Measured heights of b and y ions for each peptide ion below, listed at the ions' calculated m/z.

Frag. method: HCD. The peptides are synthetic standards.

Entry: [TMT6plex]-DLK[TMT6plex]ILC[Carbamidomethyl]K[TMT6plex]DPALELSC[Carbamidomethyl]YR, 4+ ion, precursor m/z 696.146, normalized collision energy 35
m/z=175.119 ab=6 label=y1
m/z=338.182 ab=1 label=y2
m/z=345.197 ab=8 label=b1
m/z=408.273 ab=4 label=b3²⁺
m/z=458.281 ab=1 label=b2
m/z=464.815 ab=4 label=b4²⁺
m/z=520.337 ab=2 label=b7³⁺
m/z=521.357 ab=4 label=b5²⁺
m/z=558.679 ab=100 label=b8³⁺
m/z=585.245 ab=3 label=y4
m/z=601.373 ab=1 label=b6²⁺
m/z=614.709 ab=7 label=b10³⁺
m/z=652.404 ab=4 label=b11³⁺
m/z=695.418 ab=8 label=b12³⁺
m/z=698.329 ab=5 label=y5
m/z=733.113 ab=2 label=b13³⁺
m/z=762.123 ab=1 label=b14³⁺
m/z=813.129 ab=2 label=y16³⁺
m/z=827.372 ab=2 label=y6
m/z=837.515 ab=2 label=b8²⁺
m/z=869.821 ab=2 label=b16³⁺
m/z=940.456 ab=2 label=y7
m/z=1108.546 ab=22 label=y9

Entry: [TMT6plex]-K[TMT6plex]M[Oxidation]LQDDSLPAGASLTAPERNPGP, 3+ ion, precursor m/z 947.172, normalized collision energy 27
m/z=270.145 ab=20 label=y3
m/z=545.820 ab=20 label=b5²⁺
m/z=603.334 ab=30 label=b6²⁺
m/z=646.850 ab=30 label=b7²⁺
m/z=703.392 ab=100 label=b8²⁺
m/z=717.870 ab=40 label=y15²⁺
m/z=751.918 ab=10 label=b9²⁺
m/z=766.384 ab=70 label=y7
m/z=787.437 ab=20 label=b10²⁺
m/z=815.947 ab=10 label=b11²⁺
m/z=837.421 ab=30 label=y8
m/z=851.466 ab=20 label=b12²⁺
m/z=894.982 ab=30 label=b13²⁺
m/z=938.469 ab=50 label=y9
m/z=951.524 ab=10 label=b14²⁺
m/z=1002.048 ab=10 label=b15²⁺
m/z=1037.566 ab=10 label=b16²⁺
m/z=1051.553 ab=10 label=y10
m/z=1138.585 ab=20 label=y11
m/z=1266.644 ab=10 label=y13
m/z=1405.776 ab=20 label=b8
m/z=1434.734 ab=20 label=y15

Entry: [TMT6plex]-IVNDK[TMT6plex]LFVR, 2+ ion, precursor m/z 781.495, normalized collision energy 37
m/z=175.119 ab=49 label=y1
m/z=274.187 ab=8 label=y2
m/z=343.254 ab=61 label=b1
m/z=421.256 ab=9 label=y3
m/z=442.323 ab=23 label=b2
m/z=446.303 ab=34 label=y5²⁺
m/z=503.816 ab=3 label=y6²⁺
m/z=514.829 ab=9 label=b5²⁺
m/z=534.340 ab=10 label=y4
m/z=556.366 ab=12 label=b3
m/z=560.837 ab=4 label=y7²⁺
m/z=571.371 ab=24 label=b6²⁺
m/z=610.372 ab=4 label=y8²⁺
m/z=644.905 ab=28 label=b7²⁺
m/z=671.393 ab=68 label=b4
m/z=694.439 ab=16 label=b8²⁺
m/z=891.598 ab=100 label=y5
m/z=1006.625 ab=11 label=y6
m/z=1028.651 ab=8 label=b5
m/z=1120.668 ab=30 label=y7
m/z=1141.734 ab=9 label=b6
m/z=1219.736 ab=60 label=y8
m/z=1288.803 ab=14 label=b7
m/z=1387.871 ab=41 label=b8

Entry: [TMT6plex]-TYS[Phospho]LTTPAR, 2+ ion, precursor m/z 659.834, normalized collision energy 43
m/z=175.119 ab=100 label=y1
m/z=246.156 ab=4 label=y2
m/z=331.218 ab=45 label=b1
m/z=343.209 ab=40 label=y3
m/z=444.257 ab=11 label=y4
m/z=494.281 ab=18 label=b2
m/z=545.304 ab=9 label=y5
m/z=658.388 ab=9 label=y6

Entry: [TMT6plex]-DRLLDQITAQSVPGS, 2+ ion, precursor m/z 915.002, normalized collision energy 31
m/z=260.124 ab=87 label=y3
m/z=345.197 ab=3 label=b1
m/z=359.193 ab=4 label=y4
m/z=501.298 ab=1 label=b2
m/z=542.322 ab=3 label=b7²⁺
m/z=592.845 ab=8 label=b8²⁺
m/z=628.364 ab=14 label=b9²⁺
m/z=692.393 ab=52 label=b10²⁺
m/z=735.909 ab=100 label=b11²⁺
m/z=785.444 ab=41 label=b12²⁺
m/z=833.970 ab=1 label=b13²⁺
m/z=842.493 ab=19 label=b5
m/z=862.481 ab=3 label=b14²⁺
m/z=970.552 ab=2 label=b6
m/z=1083.636 ab=3 label=b7
m/z=1184.684 ab=2 label=b8
m/z=1255.721 ab=3 label=b9
m/z=1383.779 ab=2 label=b10
m/z=1470.811 ab=3 label=b11
m/z=1569.880 ab=6 label=b12

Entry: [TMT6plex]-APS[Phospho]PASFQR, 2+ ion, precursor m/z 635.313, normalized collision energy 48
m/z=175.119 ab=64 label=y1
m/z=301.207 ab=100 label=b1
m/z=303.178 ab=10 label=y2
m/z=353.188 ab=5 label=y6²⁺
m/z=398.260 ab=6 label=b2
m/z=450.246 ab=6 label=y3
m/z=485.213 ab=2 label=y8²⁺
m/z=537.278 ab=8 label=y4
m/z=608.315 ab=4 label=y5
m/z=705.368 ab=15 label=y6

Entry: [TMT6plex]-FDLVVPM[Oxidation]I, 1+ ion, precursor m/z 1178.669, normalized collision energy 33
m/z=279.137 ab=2 label=y2
m/z=376.190 ab=11 label=y3
m/z=377.239 ab=5 label=b1
m/z=475.258 ab=2 label=y4
m/z=492.266 ab=32 label=b2
m/z=605.350 ab=45 label=b3
m/z=704.418 ab=100 label=b4
m/z=803.486 ab=79 label=b5
m/z=900.539 ab=1 label=b6

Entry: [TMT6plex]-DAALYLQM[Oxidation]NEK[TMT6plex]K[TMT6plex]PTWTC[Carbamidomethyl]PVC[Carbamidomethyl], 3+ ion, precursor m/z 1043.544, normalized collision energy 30
m/z=179.048 ab=33 label=y1
m/z=278.117 ab=9 label=y2
m/z=345.197 ab=29 label=b1
m/z=375.170 ab=100 label=y3
m/z=416.234 ab=16 label=b2
m/z=487.271 ab=23 label=b3
m/z=535.200 ab=33 label=y4
m/z=600.355 ab=31 label=b4
m/z=636.248 ab=4 label=y5
m/z=763.419 ab=25 label=b5
m/z=867.975 ab=18 label=y10²⁺
m/z=876.503 ab=30 label=b6
m/z=932.497 ab=8 label=y11²⁺
m/z=989.518 ab=10 label=y12²⁺
m/z=1004.561 ab=11 label=b7
m/z=1020.428 ab=29 label=y8
m/z=1055.103 ab=41 label=b12²⁺
m/z=1127.065 ab=6 label=y14²⁺
m/z=1151.597 ab=10 label=b8
m/z=1154.153 ab=11 label=b14²⁺
m/z=1247.193 ab=9 label=b15²⁺
m/z=1265.139 ab=6 label=y16²⁺
m/z=1297.716 ab=10 label=b16²⁺
m/z=1377.686 ab=19 label=y9

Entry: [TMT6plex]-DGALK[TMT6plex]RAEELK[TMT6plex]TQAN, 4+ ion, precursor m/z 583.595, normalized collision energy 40
m/z=133.061 ab=30 label=y1
m/z=204.098 ab=6 label=y2
m/z=332.156 ab=3 label=y3
m/z=345.197 ab=100 label=b1
m/z=367.238 ab=17 label=b6³⁺
m/z=402.219 ab=10 label=b2
m/z=433.931 ab=19 label=b8³⁺
m/z=472.302 ab=29 label=b5²⁺
m/z=473.256 ab=34 label=b3
m/z=476.945 ab=31 label=b9³⁺
m/z=514.640 ab=4 label=b10³⁺
m/z=582.681 ab=5 label=y11³⁺
m/z=586.340 ab=18 label=b4
m/z=620.375 ab=7 label=y12³⁺
m/z=633.726 ab=11 label=b11³⁺
m/z=644.054 ab=5 label=y13³⁺
m/z=650.393 ab=6 label=b8²⁺
m/z=663.062 ab=23 label=y14³⁺
m/z=667.408 ab=10 label=b12³⁺
m/z=710.095 ab=8 label=b13³⁺
m/z=714.914 ab=13 label=b9²⁺
m/z=771.456 ab=16 label=b10²⁺
m/z=790.462 ab=8 label=y5
m/z=903.546 ab=6 label=y6
m/z=1232.668 ab=5 label=y9